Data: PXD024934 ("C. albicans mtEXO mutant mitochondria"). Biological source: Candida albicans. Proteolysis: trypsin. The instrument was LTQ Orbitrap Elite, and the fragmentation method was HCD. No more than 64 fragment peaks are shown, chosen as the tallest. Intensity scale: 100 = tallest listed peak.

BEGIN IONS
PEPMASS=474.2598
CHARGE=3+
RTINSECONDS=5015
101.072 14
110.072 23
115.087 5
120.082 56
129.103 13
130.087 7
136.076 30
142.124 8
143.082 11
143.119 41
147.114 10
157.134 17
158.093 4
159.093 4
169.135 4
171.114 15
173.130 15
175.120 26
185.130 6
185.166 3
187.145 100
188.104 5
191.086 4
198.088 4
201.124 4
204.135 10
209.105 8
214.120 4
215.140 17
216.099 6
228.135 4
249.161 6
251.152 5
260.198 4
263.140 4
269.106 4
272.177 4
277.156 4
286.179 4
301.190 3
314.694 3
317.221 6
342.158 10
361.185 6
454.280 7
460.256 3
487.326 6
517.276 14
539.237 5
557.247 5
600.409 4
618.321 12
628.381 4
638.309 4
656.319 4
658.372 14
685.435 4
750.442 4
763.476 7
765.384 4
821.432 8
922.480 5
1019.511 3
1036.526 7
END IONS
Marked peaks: 147.114 [y(1)+]; 204.135 [y(2)+]; 317.221 [y(3)+]; 454.280 [y(4)+]; 658.372 [y(6)+]; 821.432 [y(7)+]; 922.480 [y(8)+]; 1036.526 [y(9)+]; 215.140 [b(2)+]; 286.179 [b(3)+]; 129.103 [y(1)-H2O+]; 130.087 [y(1)-NH3+]; 1019.511 [y(9)-NH3+]; 187.145 [a(2)+]; 143.119 [int(AV-CO)]; 157.134 [int(IA-CO)]; 171.114 [int(AV)]; 185.130 [int(IA)]; 188.104 [int(NT-CO)]; 198.088 [int(NT-H2O)]; 214.120 [int(VN)]; 216.099 [int(NT)]; 251.152 [int(HI)]; 342.158 [int(GFH)]; 110.072 [imm H]; 120.082 [imm F]; 136.076 [imm Y]
Suggested sequence: TIAVNTYGFHIGK (99%)
Calculated mass: 1419.7510 Da; Mass error: +4.6 ppm; Bond coverage: 10 of 12; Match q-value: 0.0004